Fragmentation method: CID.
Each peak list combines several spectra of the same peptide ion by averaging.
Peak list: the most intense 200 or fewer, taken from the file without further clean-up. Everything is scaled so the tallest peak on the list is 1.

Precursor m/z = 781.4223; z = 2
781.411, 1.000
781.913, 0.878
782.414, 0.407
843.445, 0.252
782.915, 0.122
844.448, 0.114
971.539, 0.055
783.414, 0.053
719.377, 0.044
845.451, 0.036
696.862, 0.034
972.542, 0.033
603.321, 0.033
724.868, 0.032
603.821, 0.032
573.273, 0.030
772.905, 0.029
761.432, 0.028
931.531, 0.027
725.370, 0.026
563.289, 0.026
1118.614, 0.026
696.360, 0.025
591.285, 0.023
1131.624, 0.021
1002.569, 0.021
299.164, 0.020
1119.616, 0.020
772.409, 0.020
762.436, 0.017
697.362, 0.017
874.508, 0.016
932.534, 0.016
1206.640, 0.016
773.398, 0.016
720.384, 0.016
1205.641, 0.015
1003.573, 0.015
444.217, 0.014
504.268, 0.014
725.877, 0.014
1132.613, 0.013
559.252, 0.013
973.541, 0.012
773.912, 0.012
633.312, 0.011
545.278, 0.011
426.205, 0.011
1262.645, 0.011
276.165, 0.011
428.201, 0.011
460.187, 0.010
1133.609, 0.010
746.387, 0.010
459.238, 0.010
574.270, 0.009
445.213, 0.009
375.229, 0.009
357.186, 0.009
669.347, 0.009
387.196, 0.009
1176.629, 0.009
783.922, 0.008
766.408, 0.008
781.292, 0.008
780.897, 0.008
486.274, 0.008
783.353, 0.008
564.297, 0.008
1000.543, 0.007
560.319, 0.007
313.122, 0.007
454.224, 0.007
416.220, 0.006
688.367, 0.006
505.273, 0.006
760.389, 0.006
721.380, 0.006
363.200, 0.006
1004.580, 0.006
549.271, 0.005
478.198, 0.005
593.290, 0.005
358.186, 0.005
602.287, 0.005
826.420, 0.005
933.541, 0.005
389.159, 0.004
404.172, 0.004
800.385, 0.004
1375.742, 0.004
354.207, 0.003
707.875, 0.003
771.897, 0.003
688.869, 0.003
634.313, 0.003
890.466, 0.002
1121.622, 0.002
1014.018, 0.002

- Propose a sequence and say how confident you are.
  #1 LGWSFKPIEESLR, 99%

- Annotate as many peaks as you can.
  375.229 (y3), 504.268 (y4), 633.312 (y5), 746.387 (y6), 843.445 (y7), 971.539 (y8), 486.274 (y8 2+), 1118.614 (y9), 1205.641 (y10), 603.321 (y10 2+), 696.360 (y11 2+), 724.868 (y12 2+), 357.186 (b3), 444.217 (b4), 591.285 (b5), 719.377 (b6), 826.420 (y7-NH3), 426.205 (b4-H2O), 573.273 (b5-H2O), 416.220 (a4), 563.289 (a5), 772.409 (parent-H2O 2+), 772.905 (parent-NH3 2+), 781.411 (parent 2+), 276.165 (int. FK), 363.200 (int. SFK), 478.198 (int. GWSF), 549.271 (int. WSFK), 505.273 (y4 isotope), 564.297 (a5 isotope), 574.270 (b5-H2O isotope), 603.821 (y10 2+ isotope), 634.313 (y5 isotope), 696.862 (y11 2+ isotope), 697.362 (y11 2+ 2nd isotope), 720.384 (b6 isotope), 721.380 (b6 2nd isotope), 725.370 (y12 2+ isotope), 725.877 (y12 2+ 2nd isotope), 773.398 (parent-NH3 2+ isotope), 773.912 (parent-NH3 2+ 2nd isotope), 781.913 (parent 2+ isotope), 782.414 (parent 2+ 2nd isotope), 782.915 (parent 2+ 3rd isotope), 844.448 (y7 isotope), 845.451 (y7 2nd isotope), 972.542 (y8 isotope), 973.541 (y8 2nd isotope), 1119.616 (y9 isotope), 1206.640 (y10 isotope)

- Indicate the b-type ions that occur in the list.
  b3, b4, b5 and b6.

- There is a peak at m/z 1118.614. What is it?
  The peak at m/z 1118.614 is assigned to y9, which represents the last 9 residues (FKPIEESLR), charge 1+.

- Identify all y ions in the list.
  y3, y4, y5, y6, y7, y8, y9, y10, y11 and y12.